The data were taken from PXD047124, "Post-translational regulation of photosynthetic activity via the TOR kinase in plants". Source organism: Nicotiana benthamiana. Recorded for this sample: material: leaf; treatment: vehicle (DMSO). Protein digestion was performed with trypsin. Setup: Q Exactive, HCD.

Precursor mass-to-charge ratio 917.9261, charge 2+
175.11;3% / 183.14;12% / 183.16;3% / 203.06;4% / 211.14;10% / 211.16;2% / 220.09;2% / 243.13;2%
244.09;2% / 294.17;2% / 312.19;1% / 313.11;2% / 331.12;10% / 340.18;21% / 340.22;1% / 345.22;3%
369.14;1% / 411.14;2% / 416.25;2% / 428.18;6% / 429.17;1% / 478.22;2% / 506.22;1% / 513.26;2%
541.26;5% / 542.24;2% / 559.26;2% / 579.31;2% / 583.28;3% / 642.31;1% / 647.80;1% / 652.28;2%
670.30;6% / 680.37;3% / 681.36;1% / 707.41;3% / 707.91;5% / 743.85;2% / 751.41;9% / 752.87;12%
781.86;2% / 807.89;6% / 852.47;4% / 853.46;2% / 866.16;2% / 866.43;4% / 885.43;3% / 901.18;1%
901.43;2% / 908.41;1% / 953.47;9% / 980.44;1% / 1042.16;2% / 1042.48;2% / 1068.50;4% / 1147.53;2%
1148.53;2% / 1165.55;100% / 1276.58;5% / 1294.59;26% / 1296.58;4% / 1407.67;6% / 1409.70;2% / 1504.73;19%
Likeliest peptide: SDQPIEPN(+0.98)SDATYAGLR - firm
Modified residues: deamidation on N8; Monoisotopic mass: 1833.8381 Da; Bonds covered: 8 of 16; Neutral mass: 1833.838 Da
Interpreted peaks: 428.18 -> b4, 541.26 -> b5, 583.28 -> y11++, 642.31 -> a6, 647.80 -> y12++, 670.30 -> b6, 680.37 -> y6, 751.41 -> y7, 752.87 -> y14++, 807.89 -> y15-H2O++, 953.47 -> y9, 1068.50 -> y10, 1147.53 -> y11-H2O, 1148.53 -> y11-NH3, 1165.55 -> y11, 1276.58 -> y12-H2O, 1294.59 -> y12, 1407.67 -> y13, 1504.73 -> y14